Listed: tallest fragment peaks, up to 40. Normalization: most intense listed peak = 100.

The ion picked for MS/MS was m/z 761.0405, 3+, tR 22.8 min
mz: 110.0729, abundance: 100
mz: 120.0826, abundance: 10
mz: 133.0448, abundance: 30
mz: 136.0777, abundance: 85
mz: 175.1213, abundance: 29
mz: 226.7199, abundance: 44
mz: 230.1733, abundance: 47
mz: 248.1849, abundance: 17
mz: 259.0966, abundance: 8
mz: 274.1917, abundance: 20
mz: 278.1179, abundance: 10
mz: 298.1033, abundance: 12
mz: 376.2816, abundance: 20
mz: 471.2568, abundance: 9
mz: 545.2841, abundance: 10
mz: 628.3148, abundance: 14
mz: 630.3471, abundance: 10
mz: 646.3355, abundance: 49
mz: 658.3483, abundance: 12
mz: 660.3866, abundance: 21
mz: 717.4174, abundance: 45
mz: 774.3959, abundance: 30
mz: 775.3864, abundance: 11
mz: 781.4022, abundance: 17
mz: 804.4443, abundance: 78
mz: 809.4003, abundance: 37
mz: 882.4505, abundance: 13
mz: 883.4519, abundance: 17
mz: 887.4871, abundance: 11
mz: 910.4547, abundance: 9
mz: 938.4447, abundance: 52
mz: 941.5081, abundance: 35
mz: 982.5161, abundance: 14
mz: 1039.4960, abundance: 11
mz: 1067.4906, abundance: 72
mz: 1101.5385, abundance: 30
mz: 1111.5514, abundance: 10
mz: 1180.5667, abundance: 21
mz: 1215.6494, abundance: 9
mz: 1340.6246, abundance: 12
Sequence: (+229.16)-EEGTYEELC(+57.02)HSGPLFQR
Probability: 99%
Competing matches: -
Molecular formula: C96[13C]4H150N25[15N]O33S
Explained intensity: 77%
Backbone bonds with an ion: 11 of 16
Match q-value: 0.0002
Measured neutral mass: 2280.100 Da
Fragment ions: imm(H) = 110.0729 | imm(Y) = 136.0777 | y7 = 804.4443 | b7 = 1067.4906 | b6 = 938.4447 | b4 = 646.3355 | tag ion = 230.1733 | y6 = 717.4174 | b5 = 809.4003 | y8 = 941.5081 | imm(C(cam)) = 133.0448 | y9 = 1101.5385 | y1 = 175.1213 | b8 = 1180.5667 | y5 = 660.3866 | a5 = 781.4022 | b4-H2O = 628.3148 | b9 = 1340.6246 | int C(+57.02)H = 298.1033 | a7 = 1039.4960 | b3 = 545.2841 | imm(F) = 120.0826 | y8^2 = 471.2568 | a6 = 910.4547 | int EE = 259.0966

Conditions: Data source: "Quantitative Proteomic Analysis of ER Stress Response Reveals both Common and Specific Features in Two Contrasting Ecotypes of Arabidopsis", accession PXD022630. The sample originates from Arabidopsis thaliana. Recorded for this sample: material: whole seedlings. Proteins were cut into peptides with trypsin. Data were collected with HCD fragmentation on Q Exactive.